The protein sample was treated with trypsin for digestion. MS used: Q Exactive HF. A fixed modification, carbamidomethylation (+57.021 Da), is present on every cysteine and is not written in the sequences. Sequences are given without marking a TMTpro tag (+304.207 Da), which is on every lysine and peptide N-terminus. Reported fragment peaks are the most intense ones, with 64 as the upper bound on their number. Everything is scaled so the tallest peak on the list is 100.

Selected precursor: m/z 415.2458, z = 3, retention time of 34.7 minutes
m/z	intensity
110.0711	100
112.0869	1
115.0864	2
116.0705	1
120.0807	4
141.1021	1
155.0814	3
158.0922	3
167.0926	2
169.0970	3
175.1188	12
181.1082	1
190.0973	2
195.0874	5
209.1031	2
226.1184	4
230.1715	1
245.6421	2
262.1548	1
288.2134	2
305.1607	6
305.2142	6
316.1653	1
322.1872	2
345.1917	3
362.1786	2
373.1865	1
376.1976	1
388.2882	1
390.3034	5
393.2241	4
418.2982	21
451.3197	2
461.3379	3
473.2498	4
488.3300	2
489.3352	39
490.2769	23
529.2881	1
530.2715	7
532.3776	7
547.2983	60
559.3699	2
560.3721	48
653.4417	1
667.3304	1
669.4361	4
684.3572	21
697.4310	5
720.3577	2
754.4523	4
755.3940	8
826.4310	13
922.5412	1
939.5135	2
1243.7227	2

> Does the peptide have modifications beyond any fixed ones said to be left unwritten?
No modification to report.

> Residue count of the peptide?
It has 9 residues.

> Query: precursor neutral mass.
1242.716 Da = 3 × (m/z − 1.00728).

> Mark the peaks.
y1 +R: 175.1188
y2 +F: 322.1872
y3 +A: 393.2241
y4 +P: 490.2769
y4²⁺: 245.6421
y5 +G: 547.2983
y6 +H: 684.3572
y7 +A: 755.3940
y8 +A: 826.4310
b1 +L: 418.2982
b2 +A: 489.3352
b3 +A: 560.3721
b4 +H: 697.4310
b5 +G: 754.4523
b7 +PA: 922.5412
y1-NH3: 158.0922
y2-NH3: 305.1607
y3-NH3: 376.1976
y4-NH3: 473.2498
y5-NH3: 530.2715
y6-NH3: 667.3304
a1: 390.3034
a2: 461.3379
a3: 532.3776
a4: 669.4361
parent: 1243.7227
internal PA-CO: 141.1021
internal GP: 155.0814
internal HG-CO: 167.0926
internal PA: 169.0970
internal AH-CO: 181.1082
internal HG: 195.0874
internal AH: 209.1031
internal GPA: 226.1184
internal PAF: 316.1653
internal GPAF: 373.1865
immonium H: 110.0711
immonium R-NH3: 112.0869
immonium F: 120.0807
cleaved tag: 305.2142

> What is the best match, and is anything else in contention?
LAAHGPAFR, 99%